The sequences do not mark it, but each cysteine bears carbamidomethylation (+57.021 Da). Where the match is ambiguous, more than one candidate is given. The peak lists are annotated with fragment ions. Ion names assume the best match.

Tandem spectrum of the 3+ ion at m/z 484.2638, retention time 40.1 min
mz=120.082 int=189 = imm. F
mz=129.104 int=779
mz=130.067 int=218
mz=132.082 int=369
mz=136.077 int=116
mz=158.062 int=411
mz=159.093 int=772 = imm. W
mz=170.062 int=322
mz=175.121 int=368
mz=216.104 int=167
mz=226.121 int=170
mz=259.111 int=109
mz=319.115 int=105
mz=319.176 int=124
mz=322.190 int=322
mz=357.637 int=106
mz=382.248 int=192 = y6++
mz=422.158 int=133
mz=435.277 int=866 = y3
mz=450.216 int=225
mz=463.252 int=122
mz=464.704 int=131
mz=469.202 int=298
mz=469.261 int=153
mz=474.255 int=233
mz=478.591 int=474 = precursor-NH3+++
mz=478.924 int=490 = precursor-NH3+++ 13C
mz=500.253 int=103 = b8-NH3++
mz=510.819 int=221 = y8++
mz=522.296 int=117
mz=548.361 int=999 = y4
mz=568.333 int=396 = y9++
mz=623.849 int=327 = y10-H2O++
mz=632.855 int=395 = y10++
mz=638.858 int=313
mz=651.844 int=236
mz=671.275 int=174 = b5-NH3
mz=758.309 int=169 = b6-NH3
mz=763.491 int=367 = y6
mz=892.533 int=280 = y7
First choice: WEDKESKIFRI
Estimated probability: 0.99
Modified residues: none; Elemental formula: C67H103N17O19; Calculated monoisotopic mass: 1449.7616 Da; Intensity explained: 53%; Bond coverage: 7 of 10; Protein match: Transcription factor ETV6 (ETV6, P41212); Residues: 360-370; Protein's organism: Homo sapiens; Measured neutral mass: 1449.770 Da

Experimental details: The specimen is from Homo sapiens. Fragment ions were generated by HCD.